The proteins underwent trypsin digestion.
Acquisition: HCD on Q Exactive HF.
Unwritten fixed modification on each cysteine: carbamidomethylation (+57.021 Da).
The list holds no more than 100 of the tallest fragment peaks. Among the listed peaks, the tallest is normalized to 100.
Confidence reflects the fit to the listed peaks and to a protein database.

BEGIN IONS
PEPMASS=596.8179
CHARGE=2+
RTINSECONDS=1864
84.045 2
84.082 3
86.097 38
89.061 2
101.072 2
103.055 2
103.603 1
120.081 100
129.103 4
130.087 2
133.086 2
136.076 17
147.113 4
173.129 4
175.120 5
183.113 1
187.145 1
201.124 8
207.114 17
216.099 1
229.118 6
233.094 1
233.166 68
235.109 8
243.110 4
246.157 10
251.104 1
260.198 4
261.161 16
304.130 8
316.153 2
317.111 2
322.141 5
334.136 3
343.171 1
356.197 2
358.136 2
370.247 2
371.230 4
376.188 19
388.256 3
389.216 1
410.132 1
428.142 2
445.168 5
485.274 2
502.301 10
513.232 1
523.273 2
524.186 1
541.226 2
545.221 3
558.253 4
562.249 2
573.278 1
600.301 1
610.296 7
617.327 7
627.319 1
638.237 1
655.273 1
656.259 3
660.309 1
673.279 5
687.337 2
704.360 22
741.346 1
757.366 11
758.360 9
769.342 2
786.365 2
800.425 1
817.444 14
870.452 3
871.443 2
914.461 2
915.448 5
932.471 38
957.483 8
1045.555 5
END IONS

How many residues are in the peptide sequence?
10 amino acid residues.

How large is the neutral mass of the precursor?
1191.621 Da, obtained as 2 × (m/z − 1.00728).

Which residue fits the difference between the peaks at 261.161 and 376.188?
With a residue mass of 115.027, aspartate (D) matches the gap of 115.027.

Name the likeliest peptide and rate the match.
FLDLSDNQLK (99%)

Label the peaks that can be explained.
y_1	147.113
y_2	260.198
y_3	388.256
y_4	502.301
y_5	617.327
y_6	704.360
y_7	817.444
y_8	932.471
y_9	1045.555
b_2	261.161
b_3	376.188
y_1-H2O	129.103
y_1-NH3	130.087
y_3-H2O	370.247
y_3-NH3	371.230
y_4-NH3	485.274
y_5-NH3	600.301
y_6-NH3	687.337
y_8-H2O	914.461
y_8-NH3	915.448
a_2	233.166
internal LS-CO	173.129
internal LS-H2O	183.113
internal LS	201.124
internal LD	229.118
internal NQ	243.110
internal DLS	316.153
internal SDN	317.111
internal NQL	356.197
internal DNQ	358.136
internal SDNQ	445.168
immonium Q-NH3	84.045
immonium K-NH3	84.082
immonium L/I	86.097
immonium Q	101.072
immonium F	120.081
Probably mixed in: AYSLFSYNAR/2 at m/z 596.30, with y_1 175.120, b_2 235.109, y_2 246.157, b_3 322.141, y_5 610.296, y_6 757.366, y_7 870.452, y_8 957.483